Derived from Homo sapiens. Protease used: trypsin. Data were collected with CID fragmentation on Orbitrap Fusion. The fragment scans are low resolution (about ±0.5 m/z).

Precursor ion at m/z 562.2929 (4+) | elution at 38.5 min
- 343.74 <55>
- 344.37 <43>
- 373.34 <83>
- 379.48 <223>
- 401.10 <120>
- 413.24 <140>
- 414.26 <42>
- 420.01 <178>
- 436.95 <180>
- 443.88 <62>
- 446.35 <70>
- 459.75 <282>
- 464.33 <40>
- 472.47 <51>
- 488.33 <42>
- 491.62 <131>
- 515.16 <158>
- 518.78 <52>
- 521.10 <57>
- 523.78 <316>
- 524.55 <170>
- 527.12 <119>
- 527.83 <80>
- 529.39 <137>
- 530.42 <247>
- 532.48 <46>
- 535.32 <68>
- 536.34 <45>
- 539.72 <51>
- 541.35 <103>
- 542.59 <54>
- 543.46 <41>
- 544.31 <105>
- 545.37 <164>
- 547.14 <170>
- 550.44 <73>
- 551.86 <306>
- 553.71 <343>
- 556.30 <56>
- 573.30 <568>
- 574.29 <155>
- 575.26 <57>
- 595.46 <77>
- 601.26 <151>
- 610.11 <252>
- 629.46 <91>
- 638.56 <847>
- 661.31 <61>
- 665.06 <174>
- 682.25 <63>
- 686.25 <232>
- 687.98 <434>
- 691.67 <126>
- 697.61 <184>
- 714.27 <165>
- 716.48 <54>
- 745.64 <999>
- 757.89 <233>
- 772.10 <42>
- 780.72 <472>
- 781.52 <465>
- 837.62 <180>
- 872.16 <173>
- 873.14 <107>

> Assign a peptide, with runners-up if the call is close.
[TMT6plex]-SEK[TMT6plex]DGAATGVDAIC[Carbamidomethyl]THR
ID confidence: 98%
Lower-ranked matches: n/a

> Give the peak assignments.
y3 413.24 | y3 13C 414.26 | b2 446.35 | b4^2+ 459.75 | b6^2+ 523.78 | y4 573.30 | y4 13C 574.29 | b8^2+ 610.11 | b9-18^2+ 629.46 | b9^2+ 638.56 | y13^2+ 665.06 | y5 686.25 | b10^2+ 687.98 | b11^2+ 745.64 | b12^2+ 780.72 | b13^2+ 837.62 | y7 872.16 | y7 13C 873.14

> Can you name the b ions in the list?
b2, b4, b6, b8, b9, b10, b11, b12 and b13.